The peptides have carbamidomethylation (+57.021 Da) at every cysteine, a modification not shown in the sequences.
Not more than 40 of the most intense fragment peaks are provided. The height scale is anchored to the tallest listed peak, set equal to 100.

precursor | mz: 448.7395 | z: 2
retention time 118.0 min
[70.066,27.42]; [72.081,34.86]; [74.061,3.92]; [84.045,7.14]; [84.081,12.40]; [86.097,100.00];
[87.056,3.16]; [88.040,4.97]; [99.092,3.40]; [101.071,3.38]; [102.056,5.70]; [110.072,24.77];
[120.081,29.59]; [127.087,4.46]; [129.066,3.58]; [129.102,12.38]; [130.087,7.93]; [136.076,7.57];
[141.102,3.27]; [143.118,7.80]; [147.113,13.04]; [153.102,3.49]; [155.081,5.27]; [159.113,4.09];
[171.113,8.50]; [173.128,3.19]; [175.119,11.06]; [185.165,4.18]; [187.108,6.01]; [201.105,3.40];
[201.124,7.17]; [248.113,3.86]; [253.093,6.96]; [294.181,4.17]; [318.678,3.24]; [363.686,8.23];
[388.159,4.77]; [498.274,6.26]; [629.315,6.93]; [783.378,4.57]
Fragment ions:
70.07: immonium P
84.08: immonium K-17
86.10: immonium L/I
120.08: immonium F
127.09: internal-GP-28
129.10: y1-18
130.09: y1-17
143.12: a2
147.11: y1
153.10: b2-18
155.08: internal-GP
171.11: b2
294.18: y2
363.69: y6(2+)
498.27: y4
629.32: y5
783.38: y7
Candidate: LGPMGFFK (0.99)
Modified residues: none
Formula: C44H65N9O9S
Matched intensity: 62%
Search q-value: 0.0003
Protein: Mitochondrial dicarboxylate carrier (slc-25a10, G5EE96)
Location: 248-255
Residues the ladder does not order: G5-F6

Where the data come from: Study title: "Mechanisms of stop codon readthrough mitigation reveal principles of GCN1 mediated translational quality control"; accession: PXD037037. The study covers Caenorhabditis elegans and Homo sapiens. Digestion: trypsin. The instrument was Q Exactive HF, and the fragmentation method was HCD.